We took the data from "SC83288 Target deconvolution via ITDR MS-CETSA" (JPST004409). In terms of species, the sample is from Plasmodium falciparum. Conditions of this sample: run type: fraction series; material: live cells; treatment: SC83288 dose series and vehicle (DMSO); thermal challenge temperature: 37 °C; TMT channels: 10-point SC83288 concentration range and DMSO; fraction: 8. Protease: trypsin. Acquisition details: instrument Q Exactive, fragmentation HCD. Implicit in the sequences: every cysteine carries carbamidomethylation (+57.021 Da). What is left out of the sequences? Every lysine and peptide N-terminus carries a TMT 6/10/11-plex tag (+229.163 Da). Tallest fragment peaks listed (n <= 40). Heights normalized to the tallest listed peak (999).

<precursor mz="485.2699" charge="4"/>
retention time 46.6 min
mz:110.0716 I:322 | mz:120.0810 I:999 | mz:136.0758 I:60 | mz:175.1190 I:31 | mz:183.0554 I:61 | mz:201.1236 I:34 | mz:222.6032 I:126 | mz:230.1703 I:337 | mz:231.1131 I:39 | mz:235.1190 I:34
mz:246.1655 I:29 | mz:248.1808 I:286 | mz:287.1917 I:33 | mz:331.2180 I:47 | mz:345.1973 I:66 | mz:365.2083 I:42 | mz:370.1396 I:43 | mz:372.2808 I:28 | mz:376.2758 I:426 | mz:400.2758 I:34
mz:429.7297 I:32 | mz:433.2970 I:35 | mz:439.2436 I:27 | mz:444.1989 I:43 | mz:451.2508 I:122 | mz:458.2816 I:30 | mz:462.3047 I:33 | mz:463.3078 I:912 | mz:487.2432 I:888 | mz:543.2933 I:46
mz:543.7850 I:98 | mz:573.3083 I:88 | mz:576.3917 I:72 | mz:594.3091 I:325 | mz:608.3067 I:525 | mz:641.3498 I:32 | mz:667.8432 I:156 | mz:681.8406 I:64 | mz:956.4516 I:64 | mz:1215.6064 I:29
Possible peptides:
  DIDREDIEFISK (prob. 0.99)
PTMs: only the fixed ones | Calculated monoisotopic mass: 1937.0512 Da | Mass error: -0.3 ppm | Explained intensity: 70% | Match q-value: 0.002 | Residues whose order the peaks leave open: none
Fragment assignments: [(120.0810, "immonium F"), (201.1236, "int. IS"), (230.1703, "cleaved tag"), (345.1973, "b1"), (365.2083, "b4^2"), (376.2758, "y1"), (429.7297, "b5^2"), (458.2816, "b2"), (463.3078, "y2"), (487.2432, "b6^2"), (543.7850, "b7^2"), (573.3083, "b3"), (576.3917, "y3"), (608.3067, "b8^2"), (681.8406, "b9^2"), (956.4516, "b6-NH3"), (1215.6064, "b8")]